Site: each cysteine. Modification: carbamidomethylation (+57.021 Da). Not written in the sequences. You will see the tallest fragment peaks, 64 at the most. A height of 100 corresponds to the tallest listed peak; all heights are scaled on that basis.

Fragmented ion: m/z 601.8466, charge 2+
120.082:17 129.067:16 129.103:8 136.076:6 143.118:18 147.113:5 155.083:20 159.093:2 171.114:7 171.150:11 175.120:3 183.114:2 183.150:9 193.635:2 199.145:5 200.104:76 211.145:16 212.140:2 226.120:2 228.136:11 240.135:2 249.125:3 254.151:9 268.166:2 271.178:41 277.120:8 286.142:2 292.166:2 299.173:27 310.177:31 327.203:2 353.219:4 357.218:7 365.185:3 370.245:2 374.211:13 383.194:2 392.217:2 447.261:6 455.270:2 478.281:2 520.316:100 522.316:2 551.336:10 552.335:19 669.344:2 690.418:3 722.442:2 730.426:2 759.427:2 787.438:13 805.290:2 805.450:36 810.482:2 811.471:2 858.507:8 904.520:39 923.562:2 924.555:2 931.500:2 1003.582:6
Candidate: AGAVVS(+27.99)GIPLYK
Confidence: 90%
Molecular formula: C56H91N13O16
Monoisotopic mass: 1201.6707 Da
Share of listed intensity explained: 76%
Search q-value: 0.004
Order not fixed by the main ion series: A1-G2, G7-I8, P9-L10
Peak annotations: 129.07 b2, 129.10 y1-H2O, 136.08 imm(Y), 143.12 int(AV-CO), 147.11 y1, 171.11 int(AV), 171.15 int(VV-CO), 183.15 int(IP-CO), 199.15 int(VV), 200.10 b3, 211.15 int(IP), 228.14 int(GAV), 268.17 int(GIP), 271.18 a4, 286.14 int(S(+27.99)GI), 292.17 y2-H2O, 299.17 b4, 310.18 y2, 327.20 int(GAVV), 374.21 int(PLY), 383.19 int(S(+27.99)GIP), 520.32 y4, 690.42 y6, 787.44 y7-H2O, 805.45 y7, 904.52 y8, 1003.58 y9

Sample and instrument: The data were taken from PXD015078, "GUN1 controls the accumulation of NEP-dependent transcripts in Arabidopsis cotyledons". Sampled organism(s): Arabidopsis thaliana. enzyme=trypsin. Data acquired on Q Exactive.